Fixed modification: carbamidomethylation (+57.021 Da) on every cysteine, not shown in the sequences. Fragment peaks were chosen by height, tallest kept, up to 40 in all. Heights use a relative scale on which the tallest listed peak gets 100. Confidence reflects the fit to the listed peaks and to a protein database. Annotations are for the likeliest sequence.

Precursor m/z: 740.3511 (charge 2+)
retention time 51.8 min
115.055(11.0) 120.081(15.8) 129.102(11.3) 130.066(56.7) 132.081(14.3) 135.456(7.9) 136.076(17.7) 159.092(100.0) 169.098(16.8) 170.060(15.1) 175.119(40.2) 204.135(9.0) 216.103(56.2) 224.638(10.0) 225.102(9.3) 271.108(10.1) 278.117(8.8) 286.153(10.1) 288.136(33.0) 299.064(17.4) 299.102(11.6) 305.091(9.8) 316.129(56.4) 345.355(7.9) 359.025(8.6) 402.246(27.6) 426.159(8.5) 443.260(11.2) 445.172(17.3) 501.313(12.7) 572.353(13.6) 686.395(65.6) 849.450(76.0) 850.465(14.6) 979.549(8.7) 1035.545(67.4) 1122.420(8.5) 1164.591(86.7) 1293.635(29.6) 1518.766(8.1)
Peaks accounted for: 175.119 [y1 +R], 402.246 [y3 +VQ], 501.313 [y4 +V], 572.353 [y5 +A], 686.395 [y6 +N], 849.450 [y7 +Y], 1035.545 [y8 +W], 1164.591 [y9 +E], 1293.635 [y10 +E], 316.129 [b2 +WE], 445.172 [b3 +E], 286.153 [y2-NH3], 288.136 [a2], 136.076 [immonium Y], 159.092 [immonium W]
Best hit: WEEWYNAVVQR - high
Modified residues: none
Theoretical neutral mass: 1478.6943 Da
Neutral mass: 1478.688 Da

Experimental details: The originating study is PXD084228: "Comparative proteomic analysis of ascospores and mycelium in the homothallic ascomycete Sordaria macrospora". Sample source (organism): Sordaria macrospora. Experimental condition: genotype: wild type; medium: SWG medium. Digestion of the proteins employed trypsin. For these measurements the instrument was Q Exactive HF and fragmentation was done by HCD.